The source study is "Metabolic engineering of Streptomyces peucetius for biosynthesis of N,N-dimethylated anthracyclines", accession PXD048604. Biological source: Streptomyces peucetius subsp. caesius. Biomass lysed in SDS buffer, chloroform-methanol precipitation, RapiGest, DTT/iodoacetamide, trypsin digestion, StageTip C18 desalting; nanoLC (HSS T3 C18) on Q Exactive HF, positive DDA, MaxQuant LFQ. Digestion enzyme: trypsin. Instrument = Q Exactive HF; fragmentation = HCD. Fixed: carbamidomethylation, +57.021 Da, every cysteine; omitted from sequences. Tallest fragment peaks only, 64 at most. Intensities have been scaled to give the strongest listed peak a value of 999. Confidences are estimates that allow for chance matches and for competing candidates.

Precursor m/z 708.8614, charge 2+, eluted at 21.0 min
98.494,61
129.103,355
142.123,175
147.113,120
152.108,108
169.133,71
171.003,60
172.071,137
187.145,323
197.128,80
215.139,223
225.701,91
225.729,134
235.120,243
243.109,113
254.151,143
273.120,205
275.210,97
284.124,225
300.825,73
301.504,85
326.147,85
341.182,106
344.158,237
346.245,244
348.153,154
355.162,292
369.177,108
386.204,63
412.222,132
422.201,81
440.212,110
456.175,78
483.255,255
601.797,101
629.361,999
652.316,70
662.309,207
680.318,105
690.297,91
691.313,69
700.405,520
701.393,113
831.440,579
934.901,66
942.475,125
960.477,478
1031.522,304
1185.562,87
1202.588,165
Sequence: LTGNAEMAPADAKK - 99%
Modifications: none
Mass error: +0.3 ppm
Matched intensity: 74%
Cleavages seen: 10 of 13
Source protein: Large ribosomal subunit protein bL35 (rpmI, A0ABY6I2H5)
Position in protein: 44-57
Species: Streptomyces peucetius
Measured neutral mass: 1415.708 Da
What each peak is: y6+ (629.361) | y8+ (831.440) | y7+ (700.405) | y9+ (960.477) | y1-H2O+ (129.103) | a2+ (187.145) | y10+ (1031.522) | int APAD (355.162) | int PADAK (483.255) | y3+ (346.245) | int TGNA (344.158) | int PAD (284.124) | b2+ (215.139) | int TGN (273.120) | y12+ (1202.588) | b3-H2O+ (254.151) | int GN (172.071) | y9-H2O+ (942.475) | y1+ (147.113) | int GNA (243.109) | b5-NH3+ (440.212) | b4-NH3+ (369.177) | y12++ (601.797) | y2+ (275.210) | y12-NH3+ (1185.562) | b2-H2O+ (197.128) | y13++ (652.316) | b4+ (386.204)